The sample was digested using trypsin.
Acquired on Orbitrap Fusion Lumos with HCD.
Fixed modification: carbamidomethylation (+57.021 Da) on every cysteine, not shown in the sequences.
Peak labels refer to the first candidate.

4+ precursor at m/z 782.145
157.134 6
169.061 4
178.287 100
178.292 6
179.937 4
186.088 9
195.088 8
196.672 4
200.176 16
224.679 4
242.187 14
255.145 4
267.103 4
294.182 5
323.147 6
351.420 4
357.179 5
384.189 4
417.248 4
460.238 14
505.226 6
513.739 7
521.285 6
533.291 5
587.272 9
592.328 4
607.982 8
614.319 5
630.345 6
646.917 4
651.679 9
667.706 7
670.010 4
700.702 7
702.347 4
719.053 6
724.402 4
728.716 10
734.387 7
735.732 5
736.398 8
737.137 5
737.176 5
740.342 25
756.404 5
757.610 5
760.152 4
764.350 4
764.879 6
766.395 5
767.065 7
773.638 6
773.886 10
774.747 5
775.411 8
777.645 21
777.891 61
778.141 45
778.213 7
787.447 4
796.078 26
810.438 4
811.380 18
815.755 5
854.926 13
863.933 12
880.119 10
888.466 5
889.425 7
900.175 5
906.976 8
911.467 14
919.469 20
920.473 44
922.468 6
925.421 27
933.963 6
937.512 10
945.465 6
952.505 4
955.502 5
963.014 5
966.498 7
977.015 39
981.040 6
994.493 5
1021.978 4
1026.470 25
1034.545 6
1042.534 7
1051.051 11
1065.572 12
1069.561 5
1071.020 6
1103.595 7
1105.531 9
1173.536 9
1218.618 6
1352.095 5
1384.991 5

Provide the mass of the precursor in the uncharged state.
Mass (neutral) 3124.551 Da, computed as (m/z − 1.00728) × 4.

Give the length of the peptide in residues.
Length: 29 residues.

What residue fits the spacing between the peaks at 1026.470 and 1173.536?
Measured gap 147.066 versus residue mass 147.068: a match to phenylalanine (F).

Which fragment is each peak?
y2 (294.182), y6 (740.342), y7 (811.380), y8 (925.421), y9 (1026.470), y9 2+ (513.739), y10 (1173.536), y10 2+ (587.272), b2 (195.088), b3 (323.147), b5 (521.285), b6 (592.328), b10 (966.498), b11 (1065.572), b11 2+ (533.291), b15 2+ (764.879), b17 2+ (863.933), b18 2+ (920.473), b19 2+ (977.015), b19 3+ (651.679), b20 3+ (700.702), b21 3+ (734.387), b23 3+ (796.078), y9-NH3 2+ (505.226), b17-H2O 2+ (854.926), b18-H2O 2+ (911.467), precursor-H2O 4+ (777.645), precursor-NH3 4+ (777.891), int. NA (186.088), precursor-NH3 4+ isotope (778.141)

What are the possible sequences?
GHQVVASSSLVPHNDPTLLFTNAGM(ox)NQFK - 0.99

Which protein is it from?
Alanine--tRNA ligase (alaS, Q8X3W8), residues 20 to 48.

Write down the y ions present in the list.
y2, y6, y7, y8, y9 and y10.